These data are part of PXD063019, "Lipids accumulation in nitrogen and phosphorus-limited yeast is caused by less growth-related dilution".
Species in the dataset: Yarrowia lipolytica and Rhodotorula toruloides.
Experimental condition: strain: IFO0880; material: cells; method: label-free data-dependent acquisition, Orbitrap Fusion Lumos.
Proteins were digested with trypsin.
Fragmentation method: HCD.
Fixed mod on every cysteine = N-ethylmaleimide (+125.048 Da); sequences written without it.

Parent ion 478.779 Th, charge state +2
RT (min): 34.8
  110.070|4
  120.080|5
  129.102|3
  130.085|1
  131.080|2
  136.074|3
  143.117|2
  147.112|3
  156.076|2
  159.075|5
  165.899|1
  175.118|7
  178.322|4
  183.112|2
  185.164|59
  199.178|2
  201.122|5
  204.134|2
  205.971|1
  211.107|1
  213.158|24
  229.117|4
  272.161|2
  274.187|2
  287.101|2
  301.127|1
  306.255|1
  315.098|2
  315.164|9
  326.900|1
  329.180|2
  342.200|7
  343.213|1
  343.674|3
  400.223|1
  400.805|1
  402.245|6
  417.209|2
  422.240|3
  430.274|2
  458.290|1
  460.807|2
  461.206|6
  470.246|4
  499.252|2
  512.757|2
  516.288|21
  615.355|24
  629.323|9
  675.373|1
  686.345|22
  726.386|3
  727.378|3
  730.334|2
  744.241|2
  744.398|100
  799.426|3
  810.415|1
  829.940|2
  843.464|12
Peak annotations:
| m/z | ion |
|---|---|
| 175.118 | y1 +R |
| 274.187 | y2 +V |
| 402.245 | y4 +GA |
| 516.288 | y5 +N |
| 615.355 | y6 +V |
| 744.398 | y7 +E |
| 843.464 | y8 +V |
| 422.240 | y8^2 |
| 213.158 | b2 +LV |
| 342.200 | b3 +E |
| 726.386 | y7-H2O |
| 727.378 | y7-NH3 |
| 185.164 | a2 |
| 201.122 | internal VE-CO |
| 211.107 | internal VE-H2O |
| 229.117 | internal VE |
Top candidate: LVEVNGAVR (0.99)
Modifications: none
Bond coverage: 7 of 8